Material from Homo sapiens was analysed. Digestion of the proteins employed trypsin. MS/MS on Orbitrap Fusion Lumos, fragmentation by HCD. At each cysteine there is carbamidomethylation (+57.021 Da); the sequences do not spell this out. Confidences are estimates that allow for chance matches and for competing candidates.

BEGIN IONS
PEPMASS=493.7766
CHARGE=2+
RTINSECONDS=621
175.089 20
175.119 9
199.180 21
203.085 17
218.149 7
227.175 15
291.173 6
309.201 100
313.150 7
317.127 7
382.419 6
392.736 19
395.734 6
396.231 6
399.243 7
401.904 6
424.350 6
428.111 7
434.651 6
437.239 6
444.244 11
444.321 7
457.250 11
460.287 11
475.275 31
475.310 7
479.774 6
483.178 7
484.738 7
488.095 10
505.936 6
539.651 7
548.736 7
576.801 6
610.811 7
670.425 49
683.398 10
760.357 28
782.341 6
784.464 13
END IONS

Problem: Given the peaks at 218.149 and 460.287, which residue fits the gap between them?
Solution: The residue mass of lysine (K) with a diglycine remnant of ubiquitin is 242.138, which matches the gap of 242.138.

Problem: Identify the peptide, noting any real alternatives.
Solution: AMNPLK[GG]AK, probability 95%

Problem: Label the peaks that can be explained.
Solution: [(175.089, "a2"), (203.085, "b2"), (218.149, "y2"), (317.127, "b3"), (392.736, "y6^2"), (460.287, "y3"), (670.425, "y5"), (784.464, "y6")]

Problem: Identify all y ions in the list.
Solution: y2, y3, y5 and y6.

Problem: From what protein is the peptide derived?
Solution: Myoferlin (MYOF, Q9NZM1), residues 1929 to 1936.

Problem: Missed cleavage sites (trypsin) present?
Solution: No.

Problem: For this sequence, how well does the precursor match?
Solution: The calculated m/z equals 493.7762; accordingly, the error equals +0.8 ppm.